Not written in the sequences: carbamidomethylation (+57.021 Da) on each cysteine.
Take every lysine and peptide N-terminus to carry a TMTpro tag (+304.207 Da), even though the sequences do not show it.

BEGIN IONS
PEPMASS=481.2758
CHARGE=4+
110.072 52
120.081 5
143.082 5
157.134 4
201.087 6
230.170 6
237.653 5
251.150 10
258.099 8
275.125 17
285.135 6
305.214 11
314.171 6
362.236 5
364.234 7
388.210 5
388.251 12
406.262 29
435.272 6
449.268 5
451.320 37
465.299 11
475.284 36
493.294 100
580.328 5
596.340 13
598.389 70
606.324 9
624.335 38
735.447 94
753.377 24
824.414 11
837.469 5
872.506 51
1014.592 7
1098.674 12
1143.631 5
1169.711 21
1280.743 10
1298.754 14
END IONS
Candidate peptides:
* TSMEALIHHFK, confident
PTMs: only the fixed ones
Molecular formula: C75[13C]14H142N18[15N]4O22S
Cleavages seen: 9 of 10
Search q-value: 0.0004
Protein's organism: Python bivittatus
Measured neutral mass: 1921.074 Da
Order taken from the database: none
Fragment ions: 110.072 = Imm-H, 120.081 = Imm-F, 201.087 = EA internal, 251.150 = IH internal, 275.125 = HH internal, 285.135 = HF internal, 305.214 = intact tag, 314.171 = EAL internal, 364.234 = LIH internal, 388.210 = IHH internal, 406.262 = b1+, 435.272 = ALIH internal, 451.320 = y1+, 465.299 = a2+, 475.284 = b2-H2O+, 493.294 = b2+, 596.340 = a3+, 598.389 = y2+, 606.324 = b3-H2O+, 624.335 = b3+, 735.447 = y3+, 753.377 = b4+, 824.414 = b5+, 872.506 = y4+, 1098.674 = y6+, 1169.711 = y7+, 1280.743 = y8-H2O+, 1298.754 = y8+

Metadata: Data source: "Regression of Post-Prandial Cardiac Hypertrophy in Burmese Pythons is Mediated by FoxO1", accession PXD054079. Sample source (organism): Python bivittatus. Sample conditions: material: heart ventricle tissue; mixed: pooled feeding timepoints (TMT multiplex). The proteins had been digested by trypsin. Instrument = Q Exactive HF-X. Charge deconvolution was applied to those fragments whose charge was readable.